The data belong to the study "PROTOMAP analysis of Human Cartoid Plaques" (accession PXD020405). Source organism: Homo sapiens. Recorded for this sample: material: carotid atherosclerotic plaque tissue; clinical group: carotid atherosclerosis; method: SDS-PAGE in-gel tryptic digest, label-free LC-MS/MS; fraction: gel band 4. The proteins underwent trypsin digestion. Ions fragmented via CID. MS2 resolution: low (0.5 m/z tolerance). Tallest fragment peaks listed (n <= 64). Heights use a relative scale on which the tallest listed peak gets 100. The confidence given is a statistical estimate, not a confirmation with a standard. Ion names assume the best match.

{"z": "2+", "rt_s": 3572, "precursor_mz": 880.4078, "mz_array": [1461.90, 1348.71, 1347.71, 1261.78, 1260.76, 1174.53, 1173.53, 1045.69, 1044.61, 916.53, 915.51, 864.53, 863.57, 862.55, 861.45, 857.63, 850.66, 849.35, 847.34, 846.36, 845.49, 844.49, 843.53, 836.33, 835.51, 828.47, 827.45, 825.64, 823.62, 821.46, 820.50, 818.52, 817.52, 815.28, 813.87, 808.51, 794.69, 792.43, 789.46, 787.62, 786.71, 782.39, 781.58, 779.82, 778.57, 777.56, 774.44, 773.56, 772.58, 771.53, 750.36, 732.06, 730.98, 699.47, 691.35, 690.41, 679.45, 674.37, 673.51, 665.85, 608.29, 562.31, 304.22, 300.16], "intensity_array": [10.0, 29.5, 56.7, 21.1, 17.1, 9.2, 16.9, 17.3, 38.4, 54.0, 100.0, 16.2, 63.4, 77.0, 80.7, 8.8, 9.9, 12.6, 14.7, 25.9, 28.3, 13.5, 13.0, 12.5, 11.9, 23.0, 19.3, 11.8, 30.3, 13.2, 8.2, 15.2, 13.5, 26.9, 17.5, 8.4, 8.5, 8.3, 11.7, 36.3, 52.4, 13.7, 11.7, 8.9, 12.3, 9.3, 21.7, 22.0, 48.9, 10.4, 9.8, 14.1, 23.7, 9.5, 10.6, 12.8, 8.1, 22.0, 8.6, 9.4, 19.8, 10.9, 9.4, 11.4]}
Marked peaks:
304.22: y2+
562.31: y4+
690.41: y5+
818.52: y6+
915.51: y7+
1044.61: y8+
1173.53: y9+
1260.76: y10+
1347.71: y11+
674.37: y11++
730.98: y12++
823.62: y14++
300.16: b3+
845.49: b8+
699.47: b7-NH3+
827.45: b8-H2O+
828.47: b8-NH3+
916.53: y7+ iso1
1045.69: y8+ iso1
1174.53: y9+ iso1
1348.71: y11+ iso1
Suggested sequence: NGQISSEEPKQEEER, 99%
PTMs: none | Formula: C70H114N22O31 | Precursor error: -0.6 ppm | Matched intensity: 40% | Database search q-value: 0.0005 | Organism: Homo sapiens | Neutral mass: 1758.801 Da